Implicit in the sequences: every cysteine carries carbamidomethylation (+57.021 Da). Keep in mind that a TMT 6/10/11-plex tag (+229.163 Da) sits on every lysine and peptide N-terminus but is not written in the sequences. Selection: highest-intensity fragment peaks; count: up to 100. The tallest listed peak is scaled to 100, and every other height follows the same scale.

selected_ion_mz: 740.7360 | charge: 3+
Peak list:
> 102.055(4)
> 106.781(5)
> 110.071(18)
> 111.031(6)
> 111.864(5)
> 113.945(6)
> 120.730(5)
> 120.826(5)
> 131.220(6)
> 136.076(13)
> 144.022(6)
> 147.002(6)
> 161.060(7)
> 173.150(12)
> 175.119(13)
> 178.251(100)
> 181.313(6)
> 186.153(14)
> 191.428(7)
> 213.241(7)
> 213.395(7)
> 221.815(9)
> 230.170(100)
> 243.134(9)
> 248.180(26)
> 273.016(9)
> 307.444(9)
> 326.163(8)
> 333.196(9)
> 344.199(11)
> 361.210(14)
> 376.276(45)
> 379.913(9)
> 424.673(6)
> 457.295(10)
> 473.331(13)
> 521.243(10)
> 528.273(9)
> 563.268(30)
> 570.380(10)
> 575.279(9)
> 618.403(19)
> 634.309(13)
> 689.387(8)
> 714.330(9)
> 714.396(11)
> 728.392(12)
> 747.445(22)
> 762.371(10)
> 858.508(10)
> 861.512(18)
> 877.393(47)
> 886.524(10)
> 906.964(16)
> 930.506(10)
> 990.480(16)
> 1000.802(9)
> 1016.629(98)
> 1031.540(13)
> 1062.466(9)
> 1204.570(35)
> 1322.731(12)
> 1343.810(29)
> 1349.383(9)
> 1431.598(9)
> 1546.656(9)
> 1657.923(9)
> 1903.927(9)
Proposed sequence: MSDAAGDIVDIREEIK - 0.99
Modified residues: only the fixed ones
Elemental formula: C89[13C]8H164N22[15N]2O32S
Calculated monoisotopic mass: 2219.1873 Da
Precursor error: -0.5 ppm
Matched intensity: 46%
Backbone bonds with an ion: 10 of 15
Protein: Unconventional prefoldin RPB5 interactor 1 (URI1, O94763)
Position in protein: 151-166
Species: Homo sapiens
Observed mass: 2219.186 Da
Order taken from the database: S2-D3, A5-G6, V9-D10, I11-R12, E14-I15
Peaks accounted for: 102.055 -> E immonium, 230.170 -> whole tag, 361.210 -> b1, 376.276 -> y1, 563.268 -> b3, 618.403 -> y3, 634.309 -> b4, 747.445 -> y4, 762.371 -> b6, 877.393 -> b7, 886.524 -> y5-NH3, 930.506 -> y15^2, 990.480 -> b8, 1016.629 -> y6, 1204.570 -> b10, 1343.810 -> y9, 1657.923 -> y13

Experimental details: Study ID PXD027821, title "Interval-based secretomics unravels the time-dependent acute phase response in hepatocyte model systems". The sample originates from Homo sapiens. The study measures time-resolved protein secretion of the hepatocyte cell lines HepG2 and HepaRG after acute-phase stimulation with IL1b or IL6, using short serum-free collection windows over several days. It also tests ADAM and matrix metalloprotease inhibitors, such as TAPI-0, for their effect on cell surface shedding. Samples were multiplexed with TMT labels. Sample conditions: material: secretome (cell culture supernatant). The enzyme used for digestion was trypsin. The data come from Q Exactive.